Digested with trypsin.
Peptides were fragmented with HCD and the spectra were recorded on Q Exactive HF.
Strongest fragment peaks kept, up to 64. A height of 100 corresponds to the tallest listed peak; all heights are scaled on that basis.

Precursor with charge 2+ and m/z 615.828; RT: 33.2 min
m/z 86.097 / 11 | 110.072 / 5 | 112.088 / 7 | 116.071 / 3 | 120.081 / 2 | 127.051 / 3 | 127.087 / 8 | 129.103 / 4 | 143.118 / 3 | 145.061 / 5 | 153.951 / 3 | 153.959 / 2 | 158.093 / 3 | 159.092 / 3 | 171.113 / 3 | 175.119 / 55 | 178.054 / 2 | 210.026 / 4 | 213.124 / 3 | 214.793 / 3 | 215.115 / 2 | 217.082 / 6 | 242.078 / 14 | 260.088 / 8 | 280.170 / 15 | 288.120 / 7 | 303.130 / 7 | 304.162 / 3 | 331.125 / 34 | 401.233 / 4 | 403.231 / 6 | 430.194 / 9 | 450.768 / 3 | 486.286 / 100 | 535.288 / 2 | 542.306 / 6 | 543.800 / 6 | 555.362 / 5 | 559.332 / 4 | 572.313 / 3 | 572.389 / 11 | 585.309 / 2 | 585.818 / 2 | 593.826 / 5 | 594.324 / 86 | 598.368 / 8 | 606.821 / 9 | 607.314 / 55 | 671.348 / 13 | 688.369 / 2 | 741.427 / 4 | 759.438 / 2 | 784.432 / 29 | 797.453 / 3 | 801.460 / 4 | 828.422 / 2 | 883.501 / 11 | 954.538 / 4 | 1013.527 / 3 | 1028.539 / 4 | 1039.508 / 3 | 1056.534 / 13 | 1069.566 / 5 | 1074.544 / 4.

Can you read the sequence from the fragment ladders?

Precursor m/z 615.828 at 2+ works out to 1229.641 Da neutral mass.

y ions read from the C-terminal end; the starting point is water plus a proton (19.018):
y1 175.119: +156.101 = R
y2 304.162: +129.043 = E
y3 403.231: +99.069 = V
y4 559.332: +156.101 = R
y5 688.369: +129.037 = E
y6 801.460: +113.091 = L/I
Step from the final y ion to the whole peptide (MH+): 429.19 = unidentified residues

From a start of one proton (1.007), the b ions read from the N-terminal end:
b(n) 145.061: +144.054 = possibly G + S (order not shown)
b(n) 260.088: +115.027 = D
b(n) 331.125: +71.037 = A
b(n) 430.194: +99.069 = V
b(n) 828.422: +398.228 = unidentified residues
b(n) 1056.534: +228.112 = possibly D + L/I, or E + V, or M + P (order not shown)
End of the b ladder to MH+ - H2O: 156.10 = R

So far the sequence reads [144.054 Da]DAVLERVER, with masses in place of the unread parts. Mass does not tell L from I, so L stands for either.

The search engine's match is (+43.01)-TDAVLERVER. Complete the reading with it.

144.054 Da is (+43.01)-T, whose residues add up to 144.053.
Total: 1229.636 Da calculated, 1229.641 Da from the precursor.

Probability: 90%
Marked peaks: 86.10 = imm. L/I, 112.09 = imm. R-NH3, 143.12 = int. AV-CO, 145.06 = b(1), 158.09 = y(1)-NH3, 171.11 = int. AV, 175.12 = y(1), 242.08 = b(2)-H2O, 260.09 = b(2), 303.13 = a(3), 304.16 = y(2), 331.13 = b(3), 401.23 = y(6)^2, 403.23 = y(3), 430.19 = b(4), 450.77 = y(7)^2, 486.29 = y(8)^2, 535.29 = y(9)-NH3^2, 542.31 = y(4)-NH3, 543.80 = y(9)^2, 559.33 = y(4), 606.82 = prec-H2O^2, 607.31 = prec-NH3^2, 671.35 = y(5)-NH3, 688.37 = y(5), 784.43 = y(6)-NH3, 801.46 = y(6), 828.42 = b(7), 883.50 = y(7)-NH3, 954.54 = y(8)-NH3, 1028.54 = a(9), 1039.51 = b(9)-NH3, 1056.53 = b(9), 1069.57 = y(9)-NH3